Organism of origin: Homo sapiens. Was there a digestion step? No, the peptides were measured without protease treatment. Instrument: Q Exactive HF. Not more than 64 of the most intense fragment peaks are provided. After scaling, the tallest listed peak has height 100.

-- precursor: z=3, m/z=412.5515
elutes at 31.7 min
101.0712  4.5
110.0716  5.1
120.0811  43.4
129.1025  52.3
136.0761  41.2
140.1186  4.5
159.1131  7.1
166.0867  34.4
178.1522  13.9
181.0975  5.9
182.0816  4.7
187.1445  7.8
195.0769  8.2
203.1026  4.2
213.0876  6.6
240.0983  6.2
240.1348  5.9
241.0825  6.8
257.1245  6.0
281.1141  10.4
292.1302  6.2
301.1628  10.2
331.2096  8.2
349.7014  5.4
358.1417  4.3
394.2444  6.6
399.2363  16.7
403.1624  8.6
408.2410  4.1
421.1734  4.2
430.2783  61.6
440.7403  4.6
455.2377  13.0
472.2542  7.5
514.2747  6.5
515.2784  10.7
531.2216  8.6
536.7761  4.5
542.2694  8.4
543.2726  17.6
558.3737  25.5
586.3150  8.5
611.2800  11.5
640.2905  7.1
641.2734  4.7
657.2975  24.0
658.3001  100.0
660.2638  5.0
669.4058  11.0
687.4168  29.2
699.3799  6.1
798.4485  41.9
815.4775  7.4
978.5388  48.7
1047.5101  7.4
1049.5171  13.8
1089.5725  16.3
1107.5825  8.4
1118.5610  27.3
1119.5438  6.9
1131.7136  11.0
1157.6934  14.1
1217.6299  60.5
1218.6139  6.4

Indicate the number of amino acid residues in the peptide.
Residue count: 10.

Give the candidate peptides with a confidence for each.
QEYQEKGVRV 99%

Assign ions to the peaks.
[(430.2783, "y4"), (978.5388, "y8"), (798.4485, "y7-NH3"), (136.0761, "Y immonium"), (687.4168, "y6"), (1118.5610, "b9"), (558.3737, "y5"), (399.2363, "y7-H2O++"), (1089.5725, "y9-H2O"), (669.4058, "y6-H2O"), (403.1624, "b3-H2O"), (531.2216, "b4-H2O"), (1107.5825, "y9"), (815.4775, "y7"), (241.0825, "b2-NH3"), (240.0983, "b2-H2O"), (660.2638, "b5-H2O"), (101.0712, "a1"), (421.1734, "b3"), (408.2410, "y7++")]

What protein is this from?
Actin-related protein 2 (ACTR2, P61160), residues 376 to 385.